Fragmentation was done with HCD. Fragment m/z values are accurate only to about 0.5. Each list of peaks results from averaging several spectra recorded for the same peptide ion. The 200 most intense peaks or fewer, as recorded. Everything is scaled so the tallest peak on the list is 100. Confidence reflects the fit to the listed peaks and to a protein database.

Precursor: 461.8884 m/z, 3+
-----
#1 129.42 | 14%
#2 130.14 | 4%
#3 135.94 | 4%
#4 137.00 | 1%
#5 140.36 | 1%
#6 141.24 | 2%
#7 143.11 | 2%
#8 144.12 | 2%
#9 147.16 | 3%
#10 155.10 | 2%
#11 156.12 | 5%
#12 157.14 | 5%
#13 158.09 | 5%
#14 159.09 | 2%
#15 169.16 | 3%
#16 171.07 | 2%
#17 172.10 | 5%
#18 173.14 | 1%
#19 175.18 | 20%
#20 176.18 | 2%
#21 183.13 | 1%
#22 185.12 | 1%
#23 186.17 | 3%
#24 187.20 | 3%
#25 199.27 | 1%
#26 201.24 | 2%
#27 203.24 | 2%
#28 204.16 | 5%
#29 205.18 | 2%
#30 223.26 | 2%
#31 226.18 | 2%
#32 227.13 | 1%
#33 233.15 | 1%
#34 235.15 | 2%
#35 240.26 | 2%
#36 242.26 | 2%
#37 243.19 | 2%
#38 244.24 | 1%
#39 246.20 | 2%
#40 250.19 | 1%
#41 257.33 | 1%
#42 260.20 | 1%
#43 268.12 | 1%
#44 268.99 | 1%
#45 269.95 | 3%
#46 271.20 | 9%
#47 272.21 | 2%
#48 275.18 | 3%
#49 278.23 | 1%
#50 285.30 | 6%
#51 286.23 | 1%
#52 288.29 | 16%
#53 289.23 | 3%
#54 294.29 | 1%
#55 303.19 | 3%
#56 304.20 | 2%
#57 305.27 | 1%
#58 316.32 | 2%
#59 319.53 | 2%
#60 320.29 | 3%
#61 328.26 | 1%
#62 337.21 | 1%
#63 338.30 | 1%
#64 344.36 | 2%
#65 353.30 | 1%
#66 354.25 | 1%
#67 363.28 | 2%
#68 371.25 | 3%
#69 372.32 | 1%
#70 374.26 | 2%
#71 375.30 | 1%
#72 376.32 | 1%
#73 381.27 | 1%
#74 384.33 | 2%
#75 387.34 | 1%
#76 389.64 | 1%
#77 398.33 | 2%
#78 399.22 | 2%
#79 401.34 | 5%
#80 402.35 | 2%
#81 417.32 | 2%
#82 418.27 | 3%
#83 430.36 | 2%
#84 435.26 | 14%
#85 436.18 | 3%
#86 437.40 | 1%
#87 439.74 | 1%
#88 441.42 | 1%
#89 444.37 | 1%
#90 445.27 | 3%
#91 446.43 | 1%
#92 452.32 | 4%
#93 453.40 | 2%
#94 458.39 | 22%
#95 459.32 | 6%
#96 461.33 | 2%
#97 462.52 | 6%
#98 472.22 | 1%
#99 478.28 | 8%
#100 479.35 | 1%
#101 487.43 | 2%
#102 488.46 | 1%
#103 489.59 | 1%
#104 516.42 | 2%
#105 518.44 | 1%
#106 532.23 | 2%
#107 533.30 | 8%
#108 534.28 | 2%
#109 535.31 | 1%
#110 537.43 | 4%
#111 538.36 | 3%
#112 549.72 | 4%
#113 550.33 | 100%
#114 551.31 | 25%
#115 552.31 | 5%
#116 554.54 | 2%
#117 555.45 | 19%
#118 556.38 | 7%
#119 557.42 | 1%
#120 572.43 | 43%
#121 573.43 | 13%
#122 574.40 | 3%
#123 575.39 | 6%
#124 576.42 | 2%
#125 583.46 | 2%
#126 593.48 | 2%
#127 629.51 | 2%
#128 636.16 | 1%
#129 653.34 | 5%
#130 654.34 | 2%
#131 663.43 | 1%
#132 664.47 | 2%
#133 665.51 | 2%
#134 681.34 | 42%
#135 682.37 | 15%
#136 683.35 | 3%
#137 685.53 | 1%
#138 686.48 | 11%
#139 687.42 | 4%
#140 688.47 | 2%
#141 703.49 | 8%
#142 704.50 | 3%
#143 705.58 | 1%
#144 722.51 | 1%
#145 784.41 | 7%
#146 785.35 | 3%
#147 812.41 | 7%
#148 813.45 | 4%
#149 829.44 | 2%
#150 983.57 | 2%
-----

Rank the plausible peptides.
1. RYDDMMNGIIR (very strong)

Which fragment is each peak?
157.14 y1-H2O, 175.18 y1, 271.20 y2-NH3, 288.29 y2, 303.19 b2-NH3, 320.29 b2, 401.34 y3, 402.35 y3 isotope, 435.26 b3, 436.18 b3 isotope, 458.39 y4, 459.32 y4 isotope, 550.33 b4, 551.31 b4 isotope, 555.45 y5-NH3, 556.38 y5-NH3 isotope, 572.43 y5, 573.43 y5 isotope, 681.34 b5, 682.37 b5 isotope, 686.48 y6-NH3, 687.42 y6-NH3 isotope, 703.49 y6, 704.50 y6 isotope, 812.41 b6, 813.45 b6 isotope, 983.57 b8

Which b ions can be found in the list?
b2, b3, b4, b5, b6 and b8.

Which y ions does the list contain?
y1, y2, y3, y4, y5 and y6.

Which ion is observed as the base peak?
It is b4 at m/z 550.33: the first 4 residues (RYDD), charge 1+.

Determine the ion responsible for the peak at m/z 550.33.
For m/z 550.33, the assignment is b4: the first 4 residues (RYDD), charge 1+.